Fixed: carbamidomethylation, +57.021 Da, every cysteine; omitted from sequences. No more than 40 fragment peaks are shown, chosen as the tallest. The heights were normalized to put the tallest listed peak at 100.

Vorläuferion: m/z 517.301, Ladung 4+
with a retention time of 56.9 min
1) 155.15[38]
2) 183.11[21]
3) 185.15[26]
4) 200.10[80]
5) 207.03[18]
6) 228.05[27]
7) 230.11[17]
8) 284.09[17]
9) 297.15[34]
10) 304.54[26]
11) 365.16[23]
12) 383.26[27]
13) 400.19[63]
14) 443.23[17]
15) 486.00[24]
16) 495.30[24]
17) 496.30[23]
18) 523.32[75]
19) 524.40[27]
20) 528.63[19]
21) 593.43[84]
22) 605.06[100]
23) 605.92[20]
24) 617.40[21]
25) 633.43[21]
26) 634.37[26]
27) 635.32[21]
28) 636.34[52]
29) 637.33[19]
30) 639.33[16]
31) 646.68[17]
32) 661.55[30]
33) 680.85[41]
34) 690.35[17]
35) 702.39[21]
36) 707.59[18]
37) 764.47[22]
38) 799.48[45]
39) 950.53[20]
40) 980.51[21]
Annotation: 155.15 is y1; 284.09 is y2; 297.15 is y5++; 365.16 is y3-H2O; 383.26 is y3; 495.30 is a4; 496.30 is y4; 523.32 is b4; 524.40 is b4 isotope; 593.43 is y5; 636.34 is b5; 637.33 is b5 isotope; 680.85 is b11++; 764.47 is b6; 950.53 is y8; 980.51 is b8
Sequence: LR[Label:13C(6)15N(4)]NELQTDK[Label:13C(6)15N(2)]PFIPLVEK[Label:13C(6)15N(2)]
Posterior probability: 99%
Calculated monoisotopic mass: 2065.1782 Da
Bond coverage: 11 of 16
Protein: Damage-control phosphatase ARMT1 (ARMT1, Q9H993)
Position in protein: 65-81
Order not shown by the fragments: L1-E4, T7-D8, P10-F11

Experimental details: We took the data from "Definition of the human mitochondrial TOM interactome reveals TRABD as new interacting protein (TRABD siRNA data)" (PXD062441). The sample analysed here came from Homo sapiens. Conditions of this sample: strain: HEK293 Flp-In T-REx; material: whole cell lysate; medium: SILAC DMEM high glucose with 10% dialyzed FBS; time: 72 h after siRNA transfection; silac mix: TRABD siRNA versus non-targeting siRNA. Proteins were proteolysed with trypsin. Instrument: Orbitrap Ascend; fragmentation: HCD. The fragment scans are low resolution (about ±0.5 m/z).